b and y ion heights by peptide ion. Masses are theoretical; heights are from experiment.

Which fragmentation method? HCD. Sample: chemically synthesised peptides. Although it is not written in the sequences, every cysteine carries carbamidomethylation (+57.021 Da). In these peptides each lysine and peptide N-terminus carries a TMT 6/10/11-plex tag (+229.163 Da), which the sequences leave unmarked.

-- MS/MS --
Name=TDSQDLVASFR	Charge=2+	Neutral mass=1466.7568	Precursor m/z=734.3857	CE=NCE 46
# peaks
175.119|43 y1
322.187|7 y2
331.218|10 b1
409.219|7 y3
446.245|36 b2
480.257|9 y4
533.277|11 b3
579.325|6 y5
661.335|9 b4
692.409|34 y6
776.362|100 b5
807.436|2 y7
889.446|20 b6
935.495|1 y8
988.515|4 b7
1022.527|11 y9
1059.552|1 b8
1137.553|2 y10

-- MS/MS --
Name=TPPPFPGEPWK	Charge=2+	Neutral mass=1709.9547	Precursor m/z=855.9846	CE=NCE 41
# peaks
331.218|30 b1
376.276|38 y1
428.271|2 b2
471.766|9 y6++
545.300|3 y7++
562.355|13 y2
642.353|23 y9++
659.408|100 y3
690.879|1 y10++
769.445|2 b5
788.450|6 y4
845.472|10 y5
942.525|57 y6
1089.593|8 y7
1186.646|10 y8
1283.699|9 y9
1380.751|2 y10

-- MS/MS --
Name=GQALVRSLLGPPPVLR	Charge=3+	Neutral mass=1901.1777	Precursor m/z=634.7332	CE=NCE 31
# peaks
175.119|54 y1
339.719|14 y6++
427.774|29 b6++
471.290|11 b7++
486.287|7 b3
527.832|14 b8++
581.377|11 y5
584.374|25 b9++
599.371|14 b4
612.885|96 b10++
661.411|21 b11++
678.430|36 y6
698.440|14 b5
709.938|18 b12++
735.451|61 y7
744.475|11 y14++
807.998|100 b14++
808.504|68 y15++
848.535|29 y8
864.540|89 b15++
961.619|11 y9
1048.651|21 y10

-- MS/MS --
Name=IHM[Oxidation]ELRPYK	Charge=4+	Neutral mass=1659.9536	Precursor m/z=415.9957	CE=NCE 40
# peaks
240.660|29 b2++
314.178|3 b3++
318.700|12 y3++
343.254|100 b1
376.276|39 y1
378.699|4 b4++
396.750|7 y4++
435.241|2 b5++
453.292|36 y5++
480.313|32 b2
517.813|26 y6++
539.339|22 y2
636.392|55 y3

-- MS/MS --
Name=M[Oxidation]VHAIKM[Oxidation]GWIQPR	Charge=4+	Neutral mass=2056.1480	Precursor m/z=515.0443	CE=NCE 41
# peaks
175.119|29 y1
272.172|46 y2
307.170|100 b3++
342.689|31 b4++
377.206|57 b1
385.576|13 b6+++
399.231|5 b5++
400.230|27 y3
434.587|3 b7+++
453.594|3 b8+++
476.274|45 b2
482.281|2 y10+++
513.314|48 y4
515.621|2 b9+++
613.333|12 b3
630.858|8 y8++
679.888|3 b8++
684.370|8 b4
687.400|5 y9++
699.394|13 y5
722.918|5 y10++
756.415|30 y6
903.451|2 y7

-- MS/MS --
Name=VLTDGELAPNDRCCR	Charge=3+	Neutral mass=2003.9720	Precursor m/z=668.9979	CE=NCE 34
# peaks
175.119|46 y1
326.144|57 y4++
329.239|49 b1
335.150|9 y2
442.323|30 b2
489.206|20 y7++
495.180|21 y3
524.724|9 y8++
543.370|14 b3
581.266|18 y9++
651.281|7 y4
658.397|52 b4
674.298|57 y11++
715.419|43 b5
782.336|6 y13++
838.878|8 y14++
844.461|100 b6
915.937|7 b14++
957.545|21 b7
1028.583|14 b8

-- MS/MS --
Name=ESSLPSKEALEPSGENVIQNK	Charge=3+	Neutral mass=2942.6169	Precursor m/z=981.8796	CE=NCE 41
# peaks
359.213|42 b1
376.276|49 y1
446.245|36 b2
490.319|53 y2
533.277|88 b3
594.355|16 b7++
618.377|100 y3
646.361|64 b4
658.877|74 b8++
694.395|60 b9++
731.461|42 y4
743.414|9 b5
750.937|33 b10++
815.459|37 b11++
830.530|7 y5
863.985|3 b12++
907.501|3 b13++
936.012|2 b14++
944.573|8 y6
1000.533|6 b15++
1057.555|10 b16++
1073.615|2 y7
1107.089|1 b17++
1130.637|8 y8
1149.639|2 y17++
1163.631|1 b18++
1187.704|3 b7
1217.669|3 y9
1314.721|18 y10
1316.746|11 b8
1387.783|6 b9
1443.764|3 y11
1500.867|3 b10
1629.910|3 b11